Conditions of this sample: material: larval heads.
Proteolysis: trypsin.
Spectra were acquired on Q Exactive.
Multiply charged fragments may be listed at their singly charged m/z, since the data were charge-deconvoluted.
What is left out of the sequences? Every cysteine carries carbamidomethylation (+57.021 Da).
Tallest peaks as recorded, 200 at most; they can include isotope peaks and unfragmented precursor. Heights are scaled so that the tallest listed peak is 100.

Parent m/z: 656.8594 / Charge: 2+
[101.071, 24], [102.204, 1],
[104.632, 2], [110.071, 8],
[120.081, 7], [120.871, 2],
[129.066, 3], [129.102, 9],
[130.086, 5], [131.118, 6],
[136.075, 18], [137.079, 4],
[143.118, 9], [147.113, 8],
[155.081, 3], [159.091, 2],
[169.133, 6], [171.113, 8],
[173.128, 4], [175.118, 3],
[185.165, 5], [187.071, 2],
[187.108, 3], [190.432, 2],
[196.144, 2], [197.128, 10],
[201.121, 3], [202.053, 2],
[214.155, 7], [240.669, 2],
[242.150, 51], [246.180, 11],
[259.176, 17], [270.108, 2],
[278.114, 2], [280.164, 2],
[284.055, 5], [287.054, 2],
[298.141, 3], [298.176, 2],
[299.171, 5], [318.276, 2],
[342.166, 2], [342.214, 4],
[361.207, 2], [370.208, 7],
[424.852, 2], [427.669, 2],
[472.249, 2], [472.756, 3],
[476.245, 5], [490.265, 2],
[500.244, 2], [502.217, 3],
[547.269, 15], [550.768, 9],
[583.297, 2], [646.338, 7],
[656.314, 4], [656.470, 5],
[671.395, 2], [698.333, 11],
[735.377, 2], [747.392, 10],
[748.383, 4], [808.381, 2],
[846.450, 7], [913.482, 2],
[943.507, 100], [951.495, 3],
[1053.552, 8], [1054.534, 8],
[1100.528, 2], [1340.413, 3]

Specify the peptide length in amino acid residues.
13 amino acid residues.

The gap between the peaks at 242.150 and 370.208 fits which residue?
A difference of 128.058 is observed; it matches glutamine (Q), residue mass 128.059.

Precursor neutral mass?
1311.704 Da, the result of (m/z minus 1.00728) times 2.

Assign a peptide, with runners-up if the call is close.
AGLQPVTVADDVK
Confidence: near certain, 99%

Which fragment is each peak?
101.07 [a2]; 129.07 [b2]; 129.10 [y1-H2O]; 130.09 [y1-NH3]; 143.12 [int(GL-CO)]; 147.11 [y1]; 169.13 [int(PV-CO)]; 171.11 [int(GL)]; 173.13 [int(VT-CO)]; 187.07 [int(AD)]; 197.13 [int(PV)]; 201.12 [int(VT)]; 214.16 [a3]; 242.15 [b3]; 246.18 [y2]; 280.16 [int(PVT-H2O)]; 298.18 [int(PVT)]; 299.17 [int(GLQ)]; 342.21 [a4]; 361.21 [y3]; 370.21 [b4]; 472.25 [y9^2+]; 547.27 [y5]; 646.34 [y6]; 747.39 [y7]; 846.45 [y8]; 943.51 [y9]; 1053.55 [y10-H2O]; 1054.53 [y10-NH3]

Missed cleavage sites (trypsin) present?
Zero missed sites.

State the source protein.
Protein RCC2 homolog (rcc2, Q6NYE2), residues 53 to 65.

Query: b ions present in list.
b2, b3 and b4.

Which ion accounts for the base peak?
m/z: 943.507 | Ion: y9 | Description: the last 9 residues (PVTVADDVK), charge 1+